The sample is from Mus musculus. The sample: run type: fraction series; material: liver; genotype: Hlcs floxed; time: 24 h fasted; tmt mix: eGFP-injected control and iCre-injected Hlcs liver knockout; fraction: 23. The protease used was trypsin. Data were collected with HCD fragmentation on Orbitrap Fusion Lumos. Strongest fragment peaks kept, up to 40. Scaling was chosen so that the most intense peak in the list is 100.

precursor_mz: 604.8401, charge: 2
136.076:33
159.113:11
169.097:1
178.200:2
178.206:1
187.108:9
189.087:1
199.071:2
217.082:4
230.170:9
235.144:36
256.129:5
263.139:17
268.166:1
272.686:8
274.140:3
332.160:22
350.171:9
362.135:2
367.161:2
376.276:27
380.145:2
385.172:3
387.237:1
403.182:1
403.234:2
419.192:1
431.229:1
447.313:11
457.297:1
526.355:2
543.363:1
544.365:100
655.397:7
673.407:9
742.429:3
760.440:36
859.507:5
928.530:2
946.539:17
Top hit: YVSVSEPAK(tmt)
Confidence: confident
Calculated monoisotopic mass: 1207.6651 Da
Precursor error: +0.4 ppm
Share of listed intensity explained: 94%
Cleavages seen: 7 of 8
Source protein: Phospholipase A-2-activating protein (Plaa, P27612)
Protein's organism: Mus musculus
Measured neutral mass: 1207.666 Da
Order not fixed by the main ion series: Y1-V2
Assignments: 544.365 y3 | 235.144 a2 | 760.440 y5 | 136.076 imm. Y | 376.276 y1 | 332.160 b3-H2O | 946.539 y7 | 263.139 b2 | 447.313 y2 | 159.113 internal VS-CO | 673.407 y4 | 230.170 whole tag | 187.108 internal VS | 350.171 b3 | 655.397 y4-H2O | 859.507 y6 | 256.129 internal SVS-H2O | 217.082 internal SE | 274.140 internal SVS | 385.172 internal SEPA | 742.429 y5-H2O | 928.530 y7-H2O | 526.355 y3-H2O | 199.071 internal SE-H2O | 431.229 b4-H2O | 169.097 internal PA | 189.087 internal SE-CO | 403.182 internal SVSE